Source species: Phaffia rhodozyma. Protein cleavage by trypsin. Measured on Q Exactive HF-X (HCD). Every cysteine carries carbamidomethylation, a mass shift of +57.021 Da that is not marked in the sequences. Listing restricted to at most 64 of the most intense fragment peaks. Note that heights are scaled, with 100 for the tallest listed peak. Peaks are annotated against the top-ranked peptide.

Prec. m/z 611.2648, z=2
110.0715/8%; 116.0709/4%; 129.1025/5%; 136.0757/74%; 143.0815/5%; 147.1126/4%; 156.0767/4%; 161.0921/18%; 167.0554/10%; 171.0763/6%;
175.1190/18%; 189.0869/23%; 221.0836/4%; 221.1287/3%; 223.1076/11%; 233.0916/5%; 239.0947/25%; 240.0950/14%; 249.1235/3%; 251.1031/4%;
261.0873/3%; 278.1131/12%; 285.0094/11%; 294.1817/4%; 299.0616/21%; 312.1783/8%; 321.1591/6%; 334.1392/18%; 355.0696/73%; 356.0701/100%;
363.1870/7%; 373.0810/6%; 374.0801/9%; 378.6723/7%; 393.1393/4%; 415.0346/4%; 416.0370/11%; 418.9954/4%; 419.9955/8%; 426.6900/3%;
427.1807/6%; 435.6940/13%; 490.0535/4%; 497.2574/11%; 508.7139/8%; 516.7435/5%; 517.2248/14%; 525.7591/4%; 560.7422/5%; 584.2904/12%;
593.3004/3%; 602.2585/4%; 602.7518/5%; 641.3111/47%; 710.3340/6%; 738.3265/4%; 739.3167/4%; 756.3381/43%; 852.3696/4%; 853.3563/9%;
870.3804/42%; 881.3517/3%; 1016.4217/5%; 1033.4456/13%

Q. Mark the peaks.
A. 175.1190 y1 +R; 312.1783 y2 +H; 497.2574 y4 +GQ; 584.2904 y5 +S; 641.3111 y6 +G; 321.1591 y6++; 756.3381 y7 +N[+0.9840]; 378.6723 y7++; 870.3804 y8 +N; 435.6940 y8++; 1033.4456 y9 +Y; 517.2248 y9++; 560.7422 y10++ +S; 189.0869 b2 +TS; 738.3265 y7-H2O; 739.3167 y7-NH3; 852.3696 y8-H2O; 853.3563 y8-NH3; 426.6900 y8-H2O++; 427.1807 y8-NH3++; 1016.4217 y9-NH3; 508.7139 y9-NH3++; 171.0763 b2-H2O; 334.1392 b3-H2O; 161.0921 a2; 602.2585 precursor-H2O++; 602.7518 precursor-NH3++; 223.1076 int. SY-CO; 233.0916 int. SY-H2O; 251.1031 int. SY; 278.1131 int. YN; 393.1393 int. YNN[+0.9840]; 110.0715 immonium H; 136.0757 immonium Y

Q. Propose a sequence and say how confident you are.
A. TSYNN[+0.9840]GSGQHR
Probability: 0.99
Close rivals: none

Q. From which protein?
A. RNA-binding protein (Contains RRM and Pumilio-like repeats) (A0A0F7SHD9), residues 180 to 190.

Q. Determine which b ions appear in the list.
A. b2.

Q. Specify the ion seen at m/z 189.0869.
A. At m/z 189.0869 the ion is b2, which denotes the first 2 residues (TS), charge 1+.